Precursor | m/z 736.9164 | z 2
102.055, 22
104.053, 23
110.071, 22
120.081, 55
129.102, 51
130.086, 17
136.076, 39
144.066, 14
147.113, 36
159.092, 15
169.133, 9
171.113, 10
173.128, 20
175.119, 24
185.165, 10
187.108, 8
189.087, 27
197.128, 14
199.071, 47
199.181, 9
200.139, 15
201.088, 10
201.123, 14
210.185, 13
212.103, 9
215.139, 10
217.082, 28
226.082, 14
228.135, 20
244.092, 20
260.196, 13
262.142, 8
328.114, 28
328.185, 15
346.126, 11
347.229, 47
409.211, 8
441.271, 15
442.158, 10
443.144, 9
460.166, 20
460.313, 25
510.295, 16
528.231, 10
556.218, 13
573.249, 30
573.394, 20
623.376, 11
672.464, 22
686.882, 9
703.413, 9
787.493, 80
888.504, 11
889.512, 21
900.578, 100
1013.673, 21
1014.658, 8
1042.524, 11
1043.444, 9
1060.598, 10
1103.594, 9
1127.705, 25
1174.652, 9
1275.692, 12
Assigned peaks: 147.11 is y(1) | 260.20 is y(2) | 347.23 is y(3) | 460.31 is y(4) | 573.39 is y(5) | 672.46 is y(6) | 787.49 is y(7) | 900.58 is y(8) | 1013.67 is y(9) | 1127.71 is y(10) | 217.08 is b(2) | 346.13 is b(3) | 460.17 is b(4) | 573.25 is b(5) | 129.10 is y(1)-H2O | 130.09 is y(1)-NH3 | 199.07 is b(2)-H2O | 328.11 is b(3)-H2O | 442.16 is b(4)-H2O | 443.14 is b(4)-NH3 | 556.22 is b(5)-NH3 | 189.09 is a(2) | 173.13 is IS-CO internal | 200.14 is NL-CO internal | 201.12 is IS internal | 226.08 is EN-H2O internal | 228.14 is NL internal | 244.09 is EN internal | 328.19 is IDV internal | 441.27 is LIDV internal | 102.06 is immonium E
Sequences that fit:
- DTENLIDVLISLK, 99%
Share of listed intensity explained: 64%; Cleavages seen: 11 of 12; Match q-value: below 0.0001

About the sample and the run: Organism of origin: Maribacter sp. MAR_2009_72. Sample details: strain: MAR_2009_72 (DSM 29384); material: cells; medium: HaHa_100V with 0.3 g/L casamino acids; treatment: galactose; dose: 2 g/L; time: harvest at OD600 0.25. Digest: trypsin. The spectra come from Q Exactive HF, and fragmentation was by HCD.